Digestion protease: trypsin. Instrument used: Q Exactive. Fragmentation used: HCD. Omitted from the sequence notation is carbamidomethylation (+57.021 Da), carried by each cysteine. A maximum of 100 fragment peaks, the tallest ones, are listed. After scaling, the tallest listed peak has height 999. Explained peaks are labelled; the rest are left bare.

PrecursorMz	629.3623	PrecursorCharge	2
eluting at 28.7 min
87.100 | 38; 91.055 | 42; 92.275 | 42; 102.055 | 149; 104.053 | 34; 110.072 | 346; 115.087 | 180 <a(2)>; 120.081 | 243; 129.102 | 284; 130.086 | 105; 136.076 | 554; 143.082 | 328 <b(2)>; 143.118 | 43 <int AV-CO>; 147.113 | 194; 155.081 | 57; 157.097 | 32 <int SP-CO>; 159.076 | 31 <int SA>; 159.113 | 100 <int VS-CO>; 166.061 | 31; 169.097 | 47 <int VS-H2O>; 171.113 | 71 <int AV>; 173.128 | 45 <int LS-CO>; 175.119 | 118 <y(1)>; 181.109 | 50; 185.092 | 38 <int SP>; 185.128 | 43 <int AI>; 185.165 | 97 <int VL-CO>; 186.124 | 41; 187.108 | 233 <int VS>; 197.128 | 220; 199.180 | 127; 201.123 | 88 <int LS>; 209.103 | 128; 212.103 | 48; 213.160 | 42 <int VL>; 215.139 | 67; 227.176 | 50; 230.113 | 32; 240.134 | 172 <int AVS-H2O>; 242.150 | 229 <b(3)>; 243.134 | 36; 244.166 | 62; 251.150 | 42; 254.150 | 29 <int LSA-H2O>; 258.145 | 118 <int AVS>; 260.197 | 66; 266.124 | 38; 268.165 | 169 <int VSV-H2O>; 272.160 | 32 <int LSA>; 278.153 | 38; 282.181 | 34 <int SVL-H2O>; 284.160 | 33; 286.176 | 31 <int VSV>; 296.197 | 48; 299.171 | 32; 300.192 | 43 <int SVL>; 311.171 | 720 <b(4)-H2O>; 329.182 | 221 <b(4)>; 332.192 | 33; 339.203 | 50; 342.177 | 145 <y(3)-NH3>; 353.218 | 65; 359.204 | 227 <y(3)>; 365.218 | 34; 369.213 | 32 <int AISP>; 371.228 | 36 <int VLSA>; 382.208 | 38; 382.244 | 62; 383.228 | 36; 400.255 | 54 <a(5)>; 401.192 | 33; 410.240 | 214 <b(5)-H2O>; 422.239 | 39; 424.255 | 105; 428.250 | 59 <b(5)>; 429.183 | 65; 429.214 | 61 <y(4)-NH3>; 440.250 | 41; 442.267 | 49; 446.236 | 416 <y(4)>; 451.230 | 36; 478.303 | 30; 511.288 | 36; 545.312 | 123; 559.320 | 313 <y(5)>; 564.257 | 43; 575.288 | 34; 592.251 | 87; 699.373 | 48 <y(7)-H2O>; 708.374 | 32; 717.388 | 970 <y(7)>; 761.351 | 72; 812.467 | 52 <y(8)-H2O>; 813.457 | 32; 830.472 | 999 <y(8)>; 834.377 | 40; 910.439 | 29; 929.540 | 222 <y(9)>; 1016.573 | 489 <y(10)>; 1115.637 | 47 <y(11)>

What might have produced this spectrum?
AAVSVLSAISPSR
Assignment confidence: 0.99

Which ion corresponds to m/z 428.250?
m/z 428.250 is assigned as b(5), that is, the first 5 residues (AAVSV), charge 1+.

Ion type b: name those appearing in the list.
b2, b3, b4 and b5.

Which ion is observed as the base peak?
Ion y(8) is the peak at m/z 830.472: the last 8 residues (LSAISPSR), charge 1+.